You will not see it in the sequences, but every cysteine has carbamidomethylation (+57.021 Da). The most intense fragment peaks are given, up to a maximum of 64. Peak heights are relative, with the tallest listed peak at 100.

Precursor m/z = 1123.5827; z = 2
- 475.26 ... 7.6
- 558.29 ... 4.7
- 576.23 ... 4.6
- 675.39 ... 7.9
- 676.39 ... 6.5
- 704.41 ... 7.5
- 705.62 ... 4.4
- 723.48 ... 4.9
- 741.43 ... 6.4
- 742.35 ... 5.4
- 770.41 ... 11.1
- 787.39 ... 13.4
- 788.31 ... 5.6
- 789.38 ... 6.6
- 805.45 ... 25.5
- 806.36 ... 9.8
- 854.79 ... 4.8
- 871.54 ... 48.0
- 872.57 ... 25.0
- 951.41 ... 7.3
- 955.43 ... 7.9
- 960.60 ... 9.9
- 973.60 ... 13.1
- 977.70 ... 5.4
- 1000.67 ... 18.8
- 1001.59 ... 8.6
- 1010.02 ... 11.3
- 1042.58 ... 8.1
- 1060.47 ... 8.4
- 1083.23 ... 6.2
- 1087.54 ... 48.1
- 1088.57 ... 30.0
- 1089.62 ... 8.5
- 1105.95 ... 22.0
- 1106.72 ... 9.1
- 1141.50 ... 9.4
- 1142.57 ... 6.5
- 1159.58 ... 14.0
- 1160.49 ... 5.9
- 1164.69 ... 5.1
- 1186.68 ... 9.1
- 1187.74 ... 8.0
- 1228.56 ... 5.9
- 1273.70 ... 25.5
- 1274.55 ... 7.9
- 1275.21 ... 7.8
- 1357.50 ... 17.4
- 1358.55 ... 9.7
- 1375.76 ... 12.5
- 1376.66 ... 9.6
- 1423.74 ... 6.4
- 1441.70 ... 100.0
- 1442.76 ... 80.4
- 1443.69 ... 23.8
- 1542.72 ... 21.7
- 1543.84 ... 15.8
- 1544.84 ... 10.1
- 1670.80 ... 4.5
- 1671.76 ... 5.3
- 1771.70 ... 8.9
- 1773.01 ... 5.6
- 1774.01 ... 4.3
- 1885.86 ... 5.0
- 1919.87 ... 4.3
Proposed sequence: unknown

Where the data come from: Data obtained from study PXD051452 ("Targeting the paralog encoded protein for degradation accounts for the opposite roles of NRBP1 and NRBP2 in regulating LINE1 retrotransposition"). Source organism: Homo sapiens. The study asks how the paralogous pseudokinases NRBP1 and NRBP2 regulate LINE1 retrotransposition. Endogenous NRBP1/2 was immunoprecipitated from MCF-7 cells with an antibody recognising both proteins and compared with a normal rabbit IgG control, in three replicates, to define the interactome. Experimental condition: strain: MCF-7; material: cells; extract: immunoprecipitate, in-gel trypsin digest. The digestion used trypsin. Low-resolution MS/MS; allow 0.5 m/z on fragment masses.